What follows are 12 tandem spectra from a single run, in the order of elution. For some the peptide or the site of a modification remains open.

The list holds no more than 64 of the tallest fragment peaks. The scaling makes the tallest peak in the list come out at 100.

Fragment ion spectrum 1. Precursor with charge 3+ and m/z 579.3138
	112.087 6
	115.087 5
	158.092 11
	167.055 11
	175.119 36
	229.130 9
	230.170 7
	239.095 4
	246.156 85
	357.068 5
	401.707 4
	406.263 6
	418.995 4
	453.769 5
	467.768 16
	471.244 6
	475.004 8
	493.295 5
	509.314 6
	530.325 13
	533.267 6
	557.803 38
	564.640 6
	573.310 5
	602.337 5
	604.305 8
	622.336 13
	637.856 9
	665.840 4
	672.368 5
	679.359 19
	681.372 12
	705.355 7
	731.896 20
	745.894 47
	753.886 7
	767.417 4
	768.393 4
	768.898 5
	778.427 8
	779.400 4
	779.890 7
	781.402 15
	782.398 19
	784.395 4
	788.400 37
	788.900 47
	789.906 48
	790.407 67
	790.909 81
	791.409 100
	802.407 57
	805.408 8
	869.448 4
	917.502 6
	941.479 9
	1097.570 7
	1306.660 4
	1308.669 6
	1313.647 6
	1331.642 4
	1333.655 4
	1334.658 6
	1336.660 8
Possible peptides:
- (tmtpro)-TSEGVRPTAASEAR (0.99)
Modified residues: a TMTpro tag on the N-terminus
Elemental formula: C65[13C]7H123N21[15N]2O26
Share of listed intensity explained: 44%
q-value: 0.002
Observed mass: 1734.920 Da
Assignments: 246.156 (y2); 802.407 (y8); 745.894 (b12^2+); 557.803 (y11^2+); 175.119 (y1); 679.359 (b4); 467.768 (b6^2+); 622.336 (b3); 681.372 (b11^2+); 158.092 (y1-17); 941.479 (y9-17); 229.130 (y2-17); 637.856 (b10^2+); 604.305 (y6); 778.427 (b5); 1097.570 (y11-17); 705.355 (y7); 112.087 (immonium R-17); 1313.647 (y13-17); 917.502 (b6-17); 406.263 (b1); 471.244 (y9-17^2+); 533.267 (y5); 672.368 (b11-18^2+); 573.310 (prec-18^3+); 493.295 (b2); 602.337 (b9^2+); 401.707 (y8^2+); 665.840 (y13^2+); 784.395 (y8-18)

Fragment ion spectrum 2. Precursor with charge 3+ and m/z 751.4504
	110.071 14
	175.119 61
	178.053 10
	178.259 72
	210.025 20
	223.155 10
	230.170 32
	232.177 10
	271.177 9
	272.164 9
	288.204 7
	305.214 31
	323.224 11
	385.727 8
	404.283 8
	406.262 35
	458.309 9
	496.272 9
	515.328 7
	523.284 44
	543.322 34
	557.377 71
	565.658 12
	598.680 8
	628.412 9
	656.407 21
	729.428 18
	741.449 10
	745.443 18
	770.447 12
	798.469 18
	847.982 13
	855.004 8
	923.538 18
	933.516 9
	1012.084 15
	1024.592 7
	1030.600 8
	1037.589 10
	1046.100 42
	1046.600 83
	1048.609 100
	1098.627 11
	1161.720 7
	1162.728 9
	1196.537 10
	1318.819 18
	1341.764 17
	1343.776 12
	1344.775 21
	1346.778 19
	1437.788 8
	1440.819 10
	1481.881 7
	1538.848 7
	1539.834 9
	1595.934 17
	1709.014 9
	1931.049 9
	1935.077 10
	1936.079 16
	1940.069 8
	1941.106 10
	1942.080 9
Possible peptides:
- (tmtpro)-THINYGVK(tmtpro)GDVAVIR picked at isotope +2 (0.99)
Modified residues: a TMTpro tag on the N-terminus and a TMTpro tag on K8
Elemental formula: C89[13C]14H170N24[15N]4O27
Share of listed intensity explained: 33%
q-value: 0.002
Taxon: Mus musculus
Observed mass: 2251.329 Da (M+2 peak)
Assignments: 557.377 (y5); 175.119 (y1); 406.262 (b1); 543.322 (b2); 305.214 (cleaved tag); 656.407 (b3); 923.538 (b12-18^2+); 729.428 (y7); 110.071 (immonium H); 770.447 (b4); 271.177 (y2-17); 628.412 (a3); 933.516 (b5); 1162.728 (y8 13C); 458.309 (y4); 272.164 (b2^2+); 385.727 (b4^2+); 515.328 (a2); 1161.720 (y8); 288.204 (y2)

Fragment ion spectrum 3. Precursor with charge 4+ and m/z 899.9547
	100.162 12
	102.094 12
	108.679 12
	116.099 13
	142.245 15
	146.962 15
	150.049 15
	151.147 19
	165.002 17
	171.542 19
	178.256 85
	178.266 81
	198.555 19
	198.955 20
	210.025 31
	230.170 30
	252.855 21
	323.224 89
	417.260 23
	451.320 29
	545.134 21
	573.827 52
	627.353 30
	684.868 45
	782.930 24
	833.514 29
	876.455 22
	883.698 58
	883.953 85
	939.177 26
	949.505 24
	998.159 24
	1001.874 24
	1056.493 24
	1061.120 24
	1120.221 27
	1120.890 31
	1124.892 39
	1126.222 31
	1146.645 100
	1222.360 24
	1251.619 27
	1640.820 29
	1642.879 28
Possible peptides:
- (tmtpro)-DSAQK(tmtpro)DDM(ox)IFEDC(cam)GNVPSEPK(tmtpro)ER picked at isotope +1 (0.60)
- other (0.40)
Observed mass: 3595.790 Da (M+1 peak)
Assignments: 1146.645 (y7); 883.953 (prec-64^4+ 13C); 883.698 (prec-64^4+); 573.827 (y7^2+); 684.868 (b7^2+); 627.353 (b6^2+); 833.514 (y4); 417.260 (y4^2+)

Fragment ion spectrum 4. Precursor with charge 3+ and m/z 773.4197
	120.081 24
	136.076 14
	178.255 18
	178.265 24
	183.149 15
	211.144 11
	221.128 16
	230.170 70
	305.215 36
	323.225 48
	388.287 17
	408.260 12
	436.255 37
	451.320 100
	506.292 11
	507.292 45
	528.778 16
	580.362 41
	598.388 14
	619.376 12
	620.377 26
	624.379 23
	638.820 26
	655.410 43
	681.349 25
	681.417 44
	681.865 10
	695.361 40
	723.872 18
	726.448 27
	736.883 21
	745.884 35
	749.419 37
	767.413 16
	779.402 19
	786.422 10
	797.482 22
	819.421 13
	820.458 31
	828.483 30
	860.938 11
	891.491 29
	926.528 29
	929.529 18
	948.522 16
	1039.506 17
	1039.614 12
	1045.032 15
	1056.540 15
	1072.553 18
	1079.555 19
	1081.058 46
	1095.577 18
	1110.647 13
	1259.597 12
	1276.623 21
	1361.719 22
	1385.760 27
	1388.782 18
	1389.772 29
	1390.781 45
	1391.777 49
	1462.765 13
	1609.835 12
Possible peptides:
- (tmtpro)-YRW(ox)TEYGLTFTEK(tmtpro) (0.70)
- other (0.30)
Observed mass: 2317.237 Da
Assignments: 451.320 (y1); 681.417 (y3); 580.362 (y2); 695.361 (b8^2+); 305.215 (cleaved tag); 745.884 (b9^2+); 828.483 (y4); 638.820 (b7^2+); 120.081 (immonium F); 624.379 (b2); 736.883 (b9-18^2+); 1276.623 (b7); 929.529 (y5); 1039.506 (b5-17); 528.778 (b5^2+); 767.413 (prec-18^3+); 1056.540 (b5); 136.076 (immonium Y); 819.421 (b10^2+); 1259.597 (b7-17); 860.938 (b11-18^2+)

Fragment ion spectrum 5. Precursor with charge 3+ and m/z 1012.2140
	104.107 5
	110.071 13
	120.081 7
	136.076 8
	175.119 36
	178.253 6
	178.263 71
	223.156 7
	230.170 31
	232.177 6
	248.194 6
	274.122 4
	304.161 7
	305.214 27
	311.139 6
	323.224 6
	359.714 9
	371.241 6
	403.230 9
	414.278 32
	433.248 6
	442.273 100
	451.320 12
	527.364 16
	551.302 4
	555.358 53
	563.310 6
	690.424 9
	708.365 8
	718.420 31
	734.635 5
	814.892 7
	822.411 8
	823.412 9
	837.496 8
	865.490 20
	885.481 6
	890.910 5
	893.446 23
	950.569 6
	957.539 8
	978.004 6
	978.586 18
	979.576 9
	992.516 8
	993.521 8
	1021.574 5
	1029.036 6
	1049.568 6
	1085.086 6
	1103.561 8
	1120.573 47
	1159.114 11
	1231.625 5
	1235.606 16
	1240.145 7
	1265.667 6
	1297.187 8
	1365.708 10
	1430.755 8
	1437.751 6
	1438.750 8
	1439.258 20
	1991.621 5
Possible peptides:
- (tmtpro)-HIYFITGETK(tmtpro)DQVANSAFVER picked at isotope +1 (0.99)
Modified residues: a TMTpro tag on the N-terminus and a TMTpro tag on K10
Elemental formula: C125[13C]14H215N31[15N]4O40
Share of listed intensity explained: 63%
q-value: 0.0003
Taxon: Mus musculus
Observed mass: 3033.620 Da (M+1 peak)
Assignments: 442.273 (b1); 555.358 (b2); 1120.573 (y10); 175.119 (y1); 414.278 (a1); 718.420 (b3); 305.214 (cleaved tag); 893.446 (y8); 865.490 (b4); 527.364 (a2); 1235.606 (y11); 110.071 (immonium H); 823.412 (y7 13C); 403.230 (y3); 359.714 (b3^2+); 690.424 (a3); 708.365 (y6); 837.496 (a4); 993.521 (y9 13C); 822.411 (y7); 957.539 (b11^2+); 136.076 (immonium Y); 992.516 (y9); 1240.145 (y19^2+); 304.161 (y2); 120.081 (immonium F); 311.139 (int. YF); 433.248 (b4^2+); 978.004 (y15^2+); 1085.086 (y17^2+); 1231.625 (y19-17^2+)

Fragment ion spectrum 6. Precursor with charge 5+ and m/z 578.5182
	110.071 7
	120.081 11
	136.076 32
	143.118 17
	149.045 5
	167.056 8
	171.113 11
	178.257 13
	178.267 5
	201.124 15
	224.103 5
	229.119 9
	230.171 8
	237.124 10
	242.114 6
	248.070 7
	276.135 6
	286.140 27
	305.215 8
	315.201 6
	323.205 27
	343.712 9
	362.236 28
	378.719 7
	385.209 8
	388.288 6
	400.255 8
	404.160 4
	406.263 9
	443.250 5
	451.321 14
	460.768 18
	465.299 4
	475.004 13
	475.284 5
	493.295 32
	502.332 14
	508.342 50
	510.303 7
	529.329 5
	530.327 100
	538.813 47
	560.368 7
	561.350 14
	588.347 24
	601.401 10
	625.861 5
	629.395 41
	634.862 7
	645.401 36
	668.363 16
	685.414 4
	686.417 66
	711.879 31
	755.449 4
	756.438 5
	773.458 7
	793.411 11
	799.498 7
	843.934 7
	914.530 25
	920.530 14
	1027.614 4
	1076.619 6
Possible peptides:
- (tmtpro)-GPAIGIDLGTTYSC(cam)VGVFQHGK(tmtpro) picked at isotope +3 (0.99)
Modified residues: a TMTpro tag on the N-terminus, carbamidomethylation on C14 and a TMTpro tag on K22
Elemental formula: C117[13C]14H207N29[15N]4O37S
Share of listed intensity explained: 64%
Observed mass: 2887.555 Da (M+3 peak)
Assignments: 530.327 (b3); 508.342 (y2); 538.813 (y7^2+); 645.401 (y3); 136.076 (immonium Y); 711.879 (y10^2+); 362.236 (b1); 323.205 (y3^2+); 286.140 (int. GID); 588.347 (y8^2+); 460.768 (y5^2+); 143.118 (int. IG-28); 668.363 (y9^2+); 201.124 (int. ID-28); 451.321 (y1); 920.530 (y5); 502.332 (a3); 120.081 (immonium F); 793.411 (y11^2+); 171.113 (int. IG); 229.119 (int. ID); 305.215 (cleaved tag); 510.303 (y6^2+); 248.070 (int. SC(cam)); 110.071 (immonium H); 843.934 (y12^2+); 378.719 (y4-17^2+); 773.458 (y4); 1076.619 (y7); 276.135 (int. FQ); 756.438 (y4-17); 404.160 (int. SC(cam)VG); 755.449 (y4-18)

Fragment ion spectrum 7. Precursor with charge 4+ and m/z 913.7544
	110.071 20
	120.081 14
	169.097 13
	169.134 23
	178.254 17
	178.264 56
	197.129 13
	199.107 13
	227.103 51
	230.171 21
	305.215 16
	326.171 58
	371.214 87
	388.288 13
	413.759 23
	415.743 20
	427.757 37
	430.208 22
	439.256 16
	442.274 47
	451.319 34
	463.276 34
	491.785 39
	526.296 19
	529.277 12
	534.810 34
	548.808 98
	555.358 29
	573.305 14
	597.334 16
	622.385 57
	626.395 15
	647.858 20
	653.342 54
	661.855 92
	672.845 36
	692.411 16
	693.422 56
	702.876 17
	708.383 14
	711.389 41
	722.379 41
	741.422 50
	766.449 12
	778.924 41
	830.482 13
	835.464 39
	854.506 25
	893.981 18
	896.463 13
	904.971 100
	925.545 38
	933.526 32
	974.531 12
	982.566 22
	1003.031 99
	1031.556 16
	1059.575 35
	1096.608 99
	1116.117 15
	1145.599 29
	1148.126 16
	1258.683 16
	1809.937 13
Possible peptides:
- (tmtpro)-HIADLAGNPEVILPVPAFNVINGGSHAGNK(tmtpro) with a sodium ion in place of a proton (+21.982 Da); the site is not settled (0.90)
Observed mass: 3650.988 Da
Assignments: 1096.608 (b8); 548.808 (b8^2+); 371.214 (b4^2+); 622.385 (y3); 693.422 (y4); 741.422 (b4); 442.274 (b1); 778.924 (b12^2+); 722.379 (b11^2+); 835.464 (b13^2+); 491.785 (b7^2+); 925.545 (b6); 427.757 (b5^2+); 672.845 (b10^2+); 463.276 (b6^2+); 451.319 (y1); 933.526 (b15^2+); 555.358 (b2); 1145.599 (y9); 854.506 (b5); 169.134 (int. PV-28); 982.566 (b7); 430.208 (int. PAFN); 415.743 (y5^2+); 110.071 (immonium H); 893.981 (y15^2+); 1148.126 (b19^2+); 305.215 (cleaved tag); 1031.556 (y8); 1258.683 (y10); 597.334 (b9^2+); 626.395 (b3); 120.081 (immonium F); 573.305 (y9^2+); 169.097 (int. PA); 197.129 (int. PV); 830.482 (y5); 529.277 (int. PAFNV); 974.531 (y7)

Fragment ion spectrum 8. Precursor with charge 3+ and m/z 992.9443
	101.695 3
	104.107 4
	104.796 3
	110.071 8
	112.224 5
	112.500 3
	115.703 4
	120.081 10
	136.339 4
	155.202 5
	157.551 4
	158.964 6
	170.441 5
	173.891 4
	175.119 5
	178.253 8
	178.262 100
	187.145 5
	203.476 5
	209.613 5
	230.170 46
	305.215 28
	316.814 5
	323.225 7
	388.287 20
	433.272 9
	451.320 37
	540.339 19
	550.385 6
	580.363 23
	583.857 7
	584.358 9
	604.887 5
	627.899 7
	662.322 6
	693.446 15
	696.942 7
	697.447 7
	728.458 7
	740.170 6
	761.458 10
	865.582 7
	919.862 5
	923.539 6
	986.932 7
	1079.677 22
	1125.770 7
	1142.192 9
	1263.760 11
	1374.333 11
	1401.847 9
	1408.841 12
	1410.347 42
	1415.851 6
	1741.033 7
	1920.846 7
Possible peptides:
- (tmtpro)-QK(tmtpro)VDSLLESLEK(tmtpro)IEK(tmtpro) picked at isotope +1 (0.99)
Modified residues: a TMTpro tag on the N-terminus, a TMTpro tag on K2, a TMTpro tag on K12 and a TMTpro tag on K15
Elemental formula: C109[13C]28H235N23[15N]8O39
Share of listed intensity explained: 36%
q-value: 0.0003
Taxon: Mus musculus
Observed mass: 2975.811 Da (M+1 peak)
Assignments: 451.320 (y1); 305.215 (cleaved tag); 580.363 (y2); 1079.677 (b4); 540.339 (b4^2+); 693.446 (y3); 1263.760 (y14-17^2+); 761.458 (b8^2+); 584.358 (b5^2+ 13C); 433.272 (b1); 1142.192 (b12^2+); 697.447 (b7^2+ 13C); 583.857 (b5^2+); 986.932 (prec-17^3+); 627.899 (y5^2+); 696.942 (b7^2+); 865.582 (b2)

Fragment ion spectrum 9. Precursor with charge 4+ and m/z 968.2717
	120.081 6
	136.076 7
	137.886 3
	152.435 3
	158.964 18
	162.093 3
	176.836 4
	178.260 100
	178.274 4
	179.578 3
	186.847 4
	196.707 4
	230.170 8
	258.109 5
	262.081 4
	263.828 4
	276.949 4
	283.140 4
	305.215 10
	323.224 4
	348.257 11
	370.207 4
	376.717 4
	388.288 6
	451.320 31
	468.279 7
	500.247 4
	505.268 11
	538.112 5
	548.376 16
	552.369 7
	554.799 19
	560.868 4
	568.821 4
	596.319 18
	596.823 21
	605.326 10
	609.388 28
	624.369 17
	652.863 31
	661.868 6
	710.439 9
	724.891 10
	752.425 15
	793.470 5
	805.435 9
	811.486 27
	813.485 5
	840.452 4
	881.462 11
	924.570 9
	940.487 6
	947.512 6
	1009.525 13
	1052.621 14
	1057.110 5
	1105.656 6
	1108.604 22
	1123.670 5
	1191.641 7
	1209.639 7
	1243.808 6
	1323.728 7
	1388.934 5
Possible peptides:
- (tmtpro)-YGVQEQVTISGAAAAAASASVSSSFTAGAITTGTK(tmtpro) picked at isotope +1 (0.90)
Modified residues: a TMTpro tag on the N-terminus and a TMTpro tag on K35
Elemental formula: C155[13C]14H276N40[15N]4O58
Share of listed intensity explained: 38%
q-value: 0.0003
Taxon: Mus musculus
Observed mass: 3869.058 Da (M+1 peak)
Assignments: 451.320 (y1); 609.388 (y3); 811.486 (y5); 1108.604 (b7); 624.369 (b3); 752.425 (b4); 1052.621 (y8); 1009.525 (b6); 881.462 (b5); 305.215 (cleaved tag); 710.439 (y4); 924.570 (y6); 1191.641 (b8-18); 1209.639 (b8); 552.369 (y2); 136.076 (immonium Y); 468.279 (b1); 1105.656 (y9-18); 120.081 (immonium F); 1123.670 (y9); 793.470 (y5-18)

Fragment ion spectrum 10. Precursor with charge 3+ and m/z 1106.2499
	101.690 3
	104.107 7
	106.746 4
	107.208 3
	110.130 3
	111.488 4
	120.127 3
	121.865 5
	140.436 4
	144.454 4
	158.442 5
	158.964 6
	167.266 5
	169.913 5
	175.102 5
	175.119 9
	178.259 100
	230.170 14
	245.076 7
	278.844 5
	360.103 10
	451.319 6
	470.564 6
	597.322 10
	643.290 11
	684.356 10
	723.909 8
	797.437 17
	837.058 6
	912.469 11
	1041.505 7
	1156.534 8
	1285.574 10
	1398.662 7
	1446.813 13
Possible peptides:
- (tmtpro)-YESIDEDELLASLSPEELK(tmtpro)ELER picked at isotope +1 (0.90)
Modified residues: a TMTpro tag on the N-terminus and a TMTpro tag on K19
Elemental formula: C133[13C]14H237N29[15N]4O52
Share of listed intensity explained: 35%
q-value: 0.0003
Taxon: Mus musculus
Observed mass: 3315.728 Da (M+1 peak)
Assignments: 797.437 (b4); 1446.813 (y9); 912.469 (b5); 597.322 (b2); 360.103 (int. DED); 684.356 (b3); 1285.574 (b8); 175.119 (y1); 1156.534 (b7); 723.909 (y9^2+); 1398.662 (b9); 1041.505 (b6)

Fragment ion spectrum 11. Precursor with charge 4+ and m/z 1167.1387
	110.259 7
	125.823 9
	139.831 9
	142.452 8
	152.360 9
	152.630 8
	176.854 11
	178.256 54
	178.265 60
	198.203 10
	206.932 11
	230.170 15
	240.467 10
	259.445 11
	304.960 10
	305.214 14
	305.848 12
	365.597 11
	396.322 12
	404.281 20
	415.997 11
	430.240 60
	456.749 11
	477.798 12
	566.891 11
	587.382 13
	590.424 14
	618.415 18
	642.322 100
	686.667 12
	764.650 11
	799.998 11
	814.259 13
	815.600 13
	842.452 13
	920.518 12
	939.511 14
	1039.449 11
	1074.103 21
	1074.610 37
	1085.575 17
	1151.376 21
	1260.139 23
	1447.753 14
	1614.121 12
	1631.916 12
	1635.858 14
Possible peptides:
- (tmtpro)-VLTPTQVM(ox)N(deam)RPSSISWDGLDPGK(tmtpro)LYTLVLTDPDAPSR (0.20)
- (tmtpro)-VLTPTQVM(ox)NRPSSISWDGLDPGK(tmtpro)LYTLVLTDPDAPSR picked at isotope +1 (0.20)
- (tmtpro)-VLTPTQVMNRPSSISW(ox)DGLDPGK(tmtpro)LYTLVLTDPDAPSR picked at isotope +1 (0.05)
- other (0.55)
Observed mass: 4664.526 Da
Assignments (first sequence): 642.322 (y6); 430.240 (y4); 1074.610 (y17^2+ 13C); 1260.139 (b20^2+); 1074.103 (y17^2+); 404.281 (b1); 618.415 (b3); 1447.753 (y13); 305.214 (cleaved tag); 590.424 (a3); 587.382 (int. PGK(tmtpro))

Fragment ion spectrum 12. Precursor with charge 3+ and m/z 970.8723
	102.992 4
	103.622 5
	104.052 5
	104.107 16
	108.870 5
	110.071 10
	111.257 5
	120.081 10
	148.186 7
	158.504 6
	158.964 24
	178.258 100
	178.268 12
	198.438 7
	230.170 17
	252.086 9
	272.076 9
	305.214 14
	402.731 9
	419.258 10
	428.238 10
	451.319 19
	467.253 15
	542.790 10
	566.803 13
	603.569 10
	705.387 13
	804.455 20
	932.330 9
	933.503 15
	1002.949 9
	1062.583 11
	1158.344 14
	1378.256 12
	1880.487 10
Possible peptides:
- (tmtpro)-NATNVEQAFMTMAAEIK(tmtpro)K(tmtpro) picked at isotope +1 (0.90)
Modified residues: a TMTpro tag on the N-terminus, a TMTpro tag on K17 and a TMTpro tag on K18
Elemental formula: C109[13C]21H216N26[15N]6O37S2
Share of listed intensity explained: 22%
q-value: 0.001
Taxon: Mus musculus
Observed mass: 2909.595 Da (M+1 peak)
Assignments: 804.455 (b5); 451.319 (y1); 933.503 (b6); 305.214 (cleaved tag); 705.387 (b4); 120.081 (immonium F); 419.258 (b1); 104.052 (immonium M)

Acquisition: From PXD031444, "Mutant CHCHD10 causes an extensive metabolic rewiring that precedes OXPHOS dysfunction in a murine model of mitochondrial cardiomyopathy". The sample material stems from Mus musculus. Experimental condition: material: heart. The digestion used trypsin. MS2 spectra: HCD, acquired on Orbitrap Fusion Lumos.